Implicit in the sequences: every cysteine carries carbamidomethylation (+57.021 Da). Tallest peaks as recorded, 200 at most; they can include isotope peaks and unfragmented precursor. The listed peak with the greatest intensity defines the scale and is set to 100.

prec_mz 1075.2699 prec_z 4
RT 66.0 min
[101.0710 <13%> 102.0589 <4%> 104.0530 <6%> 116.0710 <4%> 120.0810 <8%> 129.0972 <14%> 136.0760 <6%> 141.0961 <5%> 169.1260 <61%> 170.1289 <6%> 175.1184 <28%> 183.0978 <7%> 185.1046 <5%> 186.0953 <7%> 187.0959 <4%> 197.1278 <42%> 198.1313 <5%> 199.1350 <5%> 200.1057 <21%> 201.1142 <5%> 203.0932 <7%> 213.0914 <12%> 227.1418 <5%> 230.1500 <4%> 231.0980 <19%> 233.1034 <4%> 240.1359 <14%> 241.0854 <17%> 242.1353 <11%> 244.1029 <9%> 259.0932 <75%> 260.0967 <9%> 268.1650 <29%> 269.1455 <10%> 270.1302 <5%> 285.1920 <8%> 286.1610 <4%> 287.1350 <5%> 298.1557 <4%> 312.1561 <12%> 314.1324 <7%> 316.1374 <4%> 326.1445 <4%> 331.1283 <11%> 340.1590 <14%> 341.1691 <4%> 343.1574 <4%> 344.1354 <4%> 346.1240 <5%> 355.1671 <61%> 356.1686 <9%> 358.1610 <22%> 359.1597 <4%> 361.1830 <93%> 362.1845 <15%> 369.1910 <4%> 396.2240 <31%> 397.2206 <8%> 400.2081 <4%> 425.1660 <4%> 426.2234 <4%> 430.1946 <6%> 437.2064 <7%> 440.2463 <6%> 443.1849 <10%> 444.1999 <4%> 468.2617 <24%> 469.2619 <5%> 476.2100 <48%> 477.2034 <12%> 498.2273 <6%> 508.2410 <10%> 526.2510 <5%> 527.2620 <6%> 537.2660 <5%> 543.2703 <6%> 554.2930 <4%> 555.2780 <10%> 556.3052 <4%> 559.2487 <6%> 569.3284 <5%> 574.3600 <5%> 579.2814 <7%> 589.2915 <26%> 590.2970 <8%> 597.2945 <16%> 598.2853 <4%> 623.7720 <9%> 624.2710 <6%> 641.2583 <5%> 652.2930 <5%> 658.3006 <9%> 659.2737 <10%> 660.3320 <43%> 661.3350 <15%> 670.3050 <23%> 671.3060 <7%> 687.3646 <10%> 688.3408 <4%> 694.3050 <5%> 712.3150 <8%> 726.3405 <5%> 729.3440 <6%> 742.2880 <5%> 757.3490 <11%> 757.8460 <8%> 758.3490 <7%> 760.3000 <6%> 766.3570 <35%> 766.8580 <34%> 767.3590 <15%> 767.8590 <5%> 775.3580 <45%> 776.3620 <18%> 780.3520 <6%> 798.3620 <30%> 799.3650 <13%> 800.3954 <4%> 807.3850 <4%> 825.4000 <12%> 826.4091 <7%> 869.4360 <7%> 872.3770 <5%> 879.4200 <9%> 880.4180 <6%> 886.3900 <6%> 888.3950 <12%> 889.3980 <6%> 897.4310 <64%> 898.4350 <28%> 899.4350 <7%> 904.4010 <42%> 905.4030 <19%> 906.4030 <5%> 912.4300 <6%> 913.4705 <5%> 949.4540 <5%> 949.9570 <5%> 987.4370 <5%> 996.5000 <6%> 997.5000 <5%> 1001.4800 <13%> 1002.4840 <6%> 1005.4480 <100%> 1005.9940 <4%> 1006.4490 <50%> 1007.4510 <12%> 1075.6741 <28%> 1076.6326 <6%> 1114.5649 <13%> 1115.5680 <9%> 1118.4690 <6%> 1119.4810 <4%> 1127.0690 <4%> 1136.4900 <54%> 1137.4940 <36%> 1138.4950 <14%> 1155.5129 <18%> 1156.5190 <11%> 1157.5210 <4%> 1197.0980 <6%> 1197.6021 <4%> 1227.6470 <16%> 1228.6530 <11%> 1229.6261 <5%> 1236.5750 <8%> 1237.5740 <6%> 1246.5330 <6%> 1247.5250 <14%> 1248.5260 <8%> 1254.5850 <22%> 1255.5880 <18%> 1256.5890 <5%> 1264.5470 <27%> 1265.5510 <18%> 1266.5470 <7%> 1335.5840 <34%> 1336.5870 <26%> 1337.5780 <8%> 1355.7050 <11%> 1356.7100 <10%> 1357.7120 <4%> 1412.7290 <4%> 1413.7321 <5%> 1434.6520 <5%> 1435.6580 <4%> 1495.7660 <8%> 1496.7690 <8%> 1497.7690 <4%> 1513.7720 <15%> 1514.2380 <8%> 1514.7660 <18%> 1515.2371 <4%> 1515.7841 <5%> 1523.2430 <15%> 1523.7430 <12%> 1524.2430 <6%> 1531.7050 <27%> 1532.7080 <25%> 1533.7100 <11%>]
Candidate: EEVPAADLSDQVPDTESETKILLQGTPVAQMTEDAIDGER, probability 99%
Modifications: none; Precursor mass error: +1.7 ppm; Explained intensity: 58%; Protein match: Complement C3 (C3, Q2UVX4); Protein positions: 959-998; Organism: Bos taurus
Peaks accounted for:
- imm Q, 101.0710
- imm M, 104.0530
- y1+, 175.1184
- int VP, 197.1278
- int VP M+1, 198.1313
- int TK, 230.1500
- a2+, 231.0980
- int PAA, 240.1359
- b2+, 259.0932
- b2+ M+1, 260.0967
- int VPA, 268.1650
- y2-NH3+, 287.1350
- int VPD, 312.1561
- int PDT, 314.1324
- int DTE, 346.1240
- b3+, 358.1610
- y3+, 361.1830
- y3+ M+1, 362.1845
- int PVAQ, 396.2240
- int SDQV, 430.1946
- b4-H2O+, 437.2064
- y4+, 476.2100
- b5-H2O+, 508.2410
- b5+, 526.2510
- int PVAQM, 527.2620
- int PAADLS, 555.2780
- b6-H2O+, 579.2814
- y5+, 589.2915
- y5+ M+1, 590.2970
- y11-H2O++, 623.7720
- y11-H2O++ M+1, 624.2710
- y6+, 660.3320
- y6+ M+1, 661.3350
- b7-H2O+, 694.3050
- b7+, 712.3150
- y7-H2O+, 757.3490
- y7-H2O+ M+1, 758.3490
- y14++, 766.3570
- y14++ M+1, 766.8580
- y14++ M+2, 767.3590
- y14++ M+3, 767.8590
- y7+, 775.3580
- y7+ M+1, 776.3620
- b8-H2O+, 807.3850
- b8+, 825.4000
- b8+ M+1, 826.4091
- y8-H2O+, 886.3900
- y8+, 904.4010
- y8+ M+1, 905.4030
- y8+ M+2, 906.4030
- b9+, 912.4300
- y9-H2O+, 987.4370
- y9+, 1005.4480
- y9+ M+1, 1006.4490
- y9+ M+2, 1007.4510
- y10-H2O+, 1118.4690
- y10-H2O+ M+1, 1119.4810
- y10+, 1136.4900
- y10+ M+1, 1137.4940
- y10+ M+2, 1138.4950
- b11+, 1155.5129
- b11+ M+1, 1156.5190
- b11+ M+2, 1157.5210
- b12-H2O+, 1236.5750
- b12-H2O+ M+1, 1237.5740
- y11-H2O+, 1246.5330
- y11-NH3+, 1247.5250
- y11-NH3+ M+1, 1248.5260
- b12+, 1254.5850
- b12+ M+1, 1255.5880
- b12+ M+2, 1256.5890
- y11+, 1264.5470
- y11+ M+1, 1265.5510
- y11+ M+2, 1266.5470
- y12+, 1335.5840
- y12+ M+1, 1336.5870
- y13+, 1434.6520
- y13+ M+1, 1435.6580
- y28-NH3++, 1514.2380
- y14+, 1531.7050
- y14+ M+1, 1532.7080
- y14+ M+2, 1533.7100

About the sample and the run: Species in the dataset: Homo sapiens and Mycobacterium tuberculosis H37Rv. Experimental condition: material: exhaled breath condensate; extract: total protein, trypsin digest. The protease used was trypsin. The instrument in this experiment was Q Exactive HF-X.